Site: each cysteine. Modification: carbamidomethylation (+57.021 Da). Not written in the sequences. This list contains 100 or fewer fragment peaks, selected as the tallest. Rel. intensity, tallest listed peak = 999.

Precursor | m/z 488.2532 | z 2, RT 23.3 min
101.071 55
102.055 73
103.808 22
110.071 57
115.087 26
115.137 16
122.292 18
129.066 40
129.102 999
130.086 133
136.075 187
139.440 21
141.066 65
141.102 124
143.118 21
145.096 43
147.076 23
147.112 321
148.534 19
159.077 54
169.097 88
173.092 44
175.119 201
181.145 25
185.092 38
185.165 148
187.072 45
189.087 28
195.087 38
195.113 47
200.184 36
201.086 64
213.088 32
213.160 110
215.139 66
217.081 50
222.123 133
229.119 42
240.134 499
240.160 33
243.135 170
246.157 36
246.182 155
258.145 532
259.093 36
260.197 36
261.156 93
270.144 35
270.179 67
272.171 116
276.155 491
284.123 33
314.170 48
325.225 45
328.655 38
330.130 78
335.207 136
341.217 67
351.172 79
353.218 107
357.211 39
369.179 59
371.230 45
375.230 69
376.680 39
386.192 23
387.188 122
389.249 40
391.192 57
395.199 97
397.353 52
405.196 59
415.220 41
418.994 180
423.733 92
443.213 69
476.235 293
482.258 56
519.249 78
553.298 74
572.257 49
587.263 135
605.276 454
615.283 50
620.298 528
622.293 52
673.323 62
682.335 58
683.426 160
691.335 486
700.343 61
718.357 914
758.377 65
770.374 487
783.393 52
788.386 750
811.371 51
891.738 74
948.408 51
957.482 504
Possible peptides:
- EKLAEEEK [toss-up]
- KELAEEEK [long shot]
The order of two neighbouring residues is in doubt.
Observed mass: 974.492 Da
Interpreted peaks (first sequence): a1 = 102.06, y1-H2O = 129.10, y1-NH3 = 130.09, y1 = 147.11, b2-H2O = 240.13, b2 = 258.15, y2 = 276.16, internal LAE = 314.17, internal AEE = 330.13, y6-NH3 2+ = 351.17, b3-H2O = 353.22, b3 = 371.23, y3-H2O = 387.19, y3 = 405.20, y7-NH3 2+ = 415.22, y7 2+ = 423.73, internal LAEE = 443.21, b5-H2O = 553.30, y5-H2O = 587.26, y5 = 605.28, b6-H2O = 682.34, b6 = 700.34, y6 = 718.36, b7-H2O = 811.37

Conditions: Recorded for this sample: organism: Cuerna striata; material: spermatostyles (pooled from several males); extract: SDS-PAGE gel slice, in-gel tryptic digest; fraction: gel slice 3. Proteins were proteolysed with trypsin. What were the spectra measured on? Orbitrap Fusion Lumos.